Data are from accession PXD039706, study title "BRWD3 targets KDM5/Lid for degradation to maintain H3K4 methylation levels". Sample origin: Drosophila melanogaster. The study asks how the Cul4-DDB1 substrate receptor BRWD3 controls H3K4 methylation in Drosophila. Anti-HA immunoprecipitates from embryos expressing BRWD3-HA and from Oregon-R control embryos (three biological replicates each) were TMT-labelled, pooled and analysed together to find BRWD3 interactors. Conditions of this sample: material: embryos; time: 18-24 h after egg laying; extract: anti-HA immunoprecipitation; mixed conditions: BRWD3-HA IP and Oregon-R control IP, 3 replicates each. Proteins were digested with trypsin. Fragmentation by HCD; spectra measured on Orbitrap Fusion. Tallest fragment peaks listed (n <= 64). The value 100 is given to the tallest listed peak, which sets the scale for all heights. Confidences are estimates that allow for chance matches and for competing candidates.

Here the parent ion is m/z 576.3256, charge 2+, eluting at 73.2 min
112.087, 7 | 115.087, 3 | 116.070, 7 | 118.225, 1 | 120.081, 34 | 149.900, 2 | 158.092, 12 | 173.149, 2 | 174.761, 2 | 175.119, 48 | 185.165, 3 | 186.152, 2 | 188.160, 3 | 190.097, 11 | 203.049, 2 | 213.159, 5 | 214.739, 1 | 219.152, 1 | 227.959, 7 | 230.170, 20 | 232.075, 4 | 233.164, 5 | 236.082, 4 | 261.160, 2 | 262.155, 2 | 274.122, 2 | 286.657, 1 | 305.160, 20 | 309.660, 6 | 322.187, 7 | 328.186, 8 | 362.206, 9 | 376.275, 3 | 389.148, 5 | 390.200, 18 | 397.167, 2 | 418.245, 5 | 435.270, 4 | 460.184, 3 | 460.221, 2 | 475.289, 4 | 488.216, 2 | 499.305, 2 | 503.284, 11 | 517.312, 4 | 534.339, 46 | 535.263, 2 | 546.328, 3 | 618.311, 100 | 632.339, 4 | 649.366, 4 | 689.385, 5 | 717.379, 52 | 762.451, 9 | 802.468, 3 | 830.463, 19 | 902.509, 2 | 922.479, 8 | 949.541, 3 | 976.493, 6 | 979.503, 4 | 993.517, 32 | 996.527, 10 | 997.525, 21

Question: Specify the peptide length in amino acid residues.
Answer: Residue count: 7.

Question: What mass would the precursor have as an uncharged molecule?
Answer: M = (m/z − 1.00728) × 2 = 1150.637 Da.

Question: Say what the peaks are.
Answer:
y1	175.119
y2	322.187
y3	435.270
y4	534.339
y5	649.366
y6	762.451
b1	390.200
b2	503.284
b3	618.311
b4	717.379
b5	830.463
y1-NH3	158.092
y2-NH3	305.160
y3-NH3	418.245
y4-NH3	517.312
y5-NH3	632.339
a1	362.206
a2	475.289
a4	689.385
a5	802.468
internal VL-CO	185.165
internal VL	213.159
internal LF-CO	233.164
internal LF	261.160
internal LDV	328.186
immonium R-NH3	112.087
immonium F	120.081
cleaved tag	230.170

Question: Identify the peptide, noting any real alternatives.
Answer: (tmt)-C(cam)LDVLFR, probability 99%

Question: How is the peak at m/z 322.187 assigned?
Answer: m/z 322.187 is labelled y2, which refers to the last 2 residues (FR), charge 1+.

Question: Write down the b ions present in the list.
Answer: b1, b2, b3, b4 and b5.

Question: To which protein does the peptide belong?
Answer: Kinesin-like protein (pav, Q8SXT9), residues 149 to 155.

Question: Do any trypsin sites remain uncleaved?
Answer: No site was missed.